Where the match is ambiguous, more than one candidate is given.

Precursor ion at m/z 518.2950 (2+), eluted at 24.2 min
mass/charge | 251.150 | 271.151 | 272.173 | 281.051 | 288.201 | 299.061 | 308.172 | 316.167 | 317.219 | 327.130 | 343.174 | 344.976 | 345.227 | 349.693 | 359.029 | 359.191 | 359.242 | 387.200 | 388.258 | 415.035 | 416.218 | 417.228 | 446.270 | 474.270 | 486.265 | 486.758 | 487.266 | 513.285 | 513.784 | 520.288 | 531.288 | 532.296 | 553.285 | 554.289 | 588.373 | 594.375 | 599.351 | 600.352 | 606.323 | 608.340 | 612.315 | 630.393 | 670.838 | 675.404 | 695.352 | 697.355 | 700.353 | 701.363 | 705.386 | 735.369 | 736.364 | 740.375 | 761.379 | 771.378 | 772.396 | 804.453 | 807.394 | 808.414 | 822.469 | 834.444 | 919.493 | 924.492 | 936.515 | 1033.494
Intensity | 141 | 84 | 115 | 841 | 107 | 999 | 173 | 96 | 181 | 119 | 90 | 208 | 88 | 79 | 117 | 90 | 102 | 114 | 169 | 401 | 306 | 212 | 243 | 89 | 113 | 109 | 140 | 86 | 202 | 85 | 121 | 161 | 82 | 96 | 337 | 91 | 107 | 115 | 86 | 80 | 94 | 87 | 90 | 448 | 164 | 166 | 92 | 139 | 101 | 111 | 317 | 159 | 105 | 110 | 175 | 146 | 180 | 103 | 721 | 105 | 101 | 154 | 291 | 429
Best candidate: VNFSSLALGK, probability 99%
Molecular formula: C47H78N12O14; Precursor mass error: -0.6 ppm; Explained intensity: 22%; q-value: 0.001; Source protein: Holliday junction branch migration complex subunit RuvA (ruvA, Q1D2J5); Position in protein: 28-37; Observed mass: 1034.575 Da
Interpreted peaks: 317.22: y3, 343.17: b3-H2O, 359.19: internal SSLA, 388.26: y4, 588.37: y6, 675.40: y7, 701.36: b7-H2O, 822.47: y8, 919.49: y9-NH3, 936.52: y9
Likely also present: LVLGHPEAFDDIAR, 3+, precursor 518.28. Ions: 359.24: y3, 474.27: y4, 736.36: y6, 1033.49: y9

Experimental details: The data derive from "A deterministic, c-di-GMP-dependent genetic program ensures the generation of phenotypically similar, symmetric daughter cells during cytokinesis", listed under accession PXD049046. Source organism: Myxococcus xanthus. Sample details: material: cells; treatment: biotin 100 µM and cephalexin 35 µg/ml; time: 4 h; medium: 1% CTT liquid medium; extract: streptavidin enrichment of biotinylated proteins, on-bead tryptic digest. Proteins were cut into peptides with trypsin. Fragmentation: HCD; instrument: Orbitrap Exploris 480.